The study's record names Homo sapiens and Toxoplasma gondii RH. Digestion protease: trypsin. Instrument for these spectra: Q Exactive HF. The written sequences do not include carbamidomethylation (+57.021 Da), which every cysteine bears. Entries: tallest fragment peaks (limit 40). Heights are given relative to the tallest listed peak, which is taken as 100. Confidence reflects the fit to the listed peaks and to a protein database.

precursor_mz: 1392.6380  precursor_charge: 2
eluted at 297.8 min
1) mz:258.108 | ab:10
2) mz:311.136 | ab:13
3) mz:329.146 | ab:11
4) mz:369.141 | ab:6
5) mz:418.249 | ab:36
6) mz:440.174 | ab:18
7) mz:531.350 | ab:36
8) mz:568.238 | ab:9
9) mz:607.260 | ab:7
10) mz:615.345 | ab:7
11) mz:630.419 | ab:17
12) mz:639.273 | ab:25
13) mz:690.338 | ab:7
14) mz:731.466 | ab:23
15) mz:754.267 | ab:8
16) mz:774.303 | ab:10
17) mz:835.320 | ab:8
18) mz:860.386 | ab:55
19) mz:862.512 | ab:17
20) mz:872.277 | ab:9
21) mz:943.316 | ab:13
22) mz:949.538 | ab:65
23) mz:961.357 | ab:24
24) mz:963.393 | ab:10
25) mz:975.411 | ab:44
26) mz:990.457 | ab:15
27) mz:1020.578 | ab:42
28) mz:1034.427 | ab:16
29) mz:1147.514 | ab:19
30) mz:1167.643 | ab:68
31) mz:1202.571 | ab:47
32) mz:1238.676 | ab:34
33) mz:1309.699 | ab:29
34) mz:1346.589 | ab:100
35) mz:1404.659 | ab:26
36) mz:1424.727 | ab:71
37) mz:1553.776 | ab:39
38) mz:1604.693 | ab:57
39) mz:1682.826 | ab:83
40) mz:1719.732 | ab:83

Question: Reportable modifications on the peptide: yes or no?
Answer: Nope.

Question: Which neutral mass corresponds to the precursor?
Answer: Neutral mass = 2 × (m/z − 1.00728) = 2783.261 Da.

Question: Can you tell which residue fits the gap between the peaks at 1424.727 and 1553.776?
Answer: With a residue mass of 129.043, glutamate (E) matches the gap of 129.049.

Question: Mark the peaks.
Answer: 1682.826 y16, 1424.727 y14, 1167.643 y11, 949.538 y9, 1020.578 y10, 1553.776 y15, 531.350 y5, 1238.676 y12, 639.273 b7-H2O, 731.466 y7, 440.174 b5-H2O, 862.512 y8, 630.419 y6, 311.136 b4-H2O, 329.146 b4, 258.108 b3, 568.238 b6-H2O

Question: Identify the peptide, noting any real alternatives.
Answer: {"EGAAEQAGDDSAEEDAAFASMTVLSALK": "99%"}

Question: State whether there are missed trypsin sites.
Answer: None present.

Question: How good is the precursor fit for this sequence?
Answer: theoretical_mz=1392.6295; error=+6.1 ppm.

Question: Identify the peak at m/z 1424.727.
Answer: m/z 1424.727 is y14: the last 14 residues (DAAFASMTVLSALK), charge 1+.

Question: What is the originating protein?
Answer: Importin-beta N-terminal domain-containing protein (BN1205_063990, V4ZJA7, Toxoplasma gondii), residues 648 to 675.